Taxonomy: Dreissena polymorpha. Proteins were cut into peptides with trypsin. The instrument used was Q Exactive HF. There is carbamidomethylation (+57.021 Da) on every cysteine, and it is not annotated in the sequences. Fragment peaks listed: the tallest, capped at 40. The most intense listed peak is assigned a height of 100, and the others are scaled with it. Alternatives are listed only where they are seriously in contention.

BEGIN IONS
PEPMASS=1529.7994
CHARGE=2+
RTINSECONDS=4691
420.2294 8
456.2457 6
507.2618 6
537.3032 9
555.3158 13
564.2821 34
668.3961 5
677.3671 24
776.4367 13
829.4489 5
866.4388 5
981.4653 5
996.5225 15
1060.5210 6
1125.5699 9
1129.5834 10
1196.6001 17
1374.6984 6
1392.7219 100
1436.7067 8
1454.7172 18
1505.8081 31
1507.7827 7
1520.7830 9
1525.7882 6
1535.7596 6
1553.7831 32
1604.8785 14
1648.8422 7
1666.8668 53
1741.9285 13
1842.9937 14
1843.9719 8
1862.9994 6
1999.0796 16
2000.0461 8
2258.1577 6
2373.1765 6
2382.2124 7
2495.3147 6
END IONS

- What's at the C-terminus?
  Lysine, i.e. K.

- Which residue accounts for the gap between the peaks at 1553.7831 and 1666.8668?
  The distance between the peaks is 113.0837, which fits the residue mass of leucine or isoleucine (L/I), 113.0841.

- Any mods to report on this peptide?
  No, none.

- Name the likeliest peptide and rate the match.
  TLTGTVIDSGDGVTHVIPVAEGYVIGSCIK
Probability correct: 99%

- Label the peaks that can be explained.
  {"420.2294": "y3+", "456.2457": "b5-H2O+", "507.2618": "y4+", "555.3158": "b6-H2O+", "564.2821": "y5+", "668.3961": "b7-H2O+", "677.3671": "y6+", "776.4367": "y7+", "996.5225": "y9+", "1060.5210": "b11+", "1125.5699": "y10+", "1129.5834": "y22++", "1196.6001": "y11+", "1392.7219": "y13+", "1436.7067": "b15-H2O+", "1454.7172": "b15+", "1505.8081": "y14+", "1520.7830": "prec-H2O++", "1525.7882": "a16+", "1553.7831": "b16+", "1604.8785": "y15+", "1666.8668": "b17+", "1741.9285": "y16+", "1842.9937": "y17+", "1862.9994": "b19+", "1999.0796": "y19+", "2258.1577": "y22+", "2373.1765": "y23+", "2382.2124": "b24+", "2495.3147": "b25+"}

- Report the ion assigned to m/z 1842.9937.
  The signal at m/z 1842.9937 corresponds to y17+, namely the last 17 residues (THVIPVAEGYVIGSCIK), charge 1+.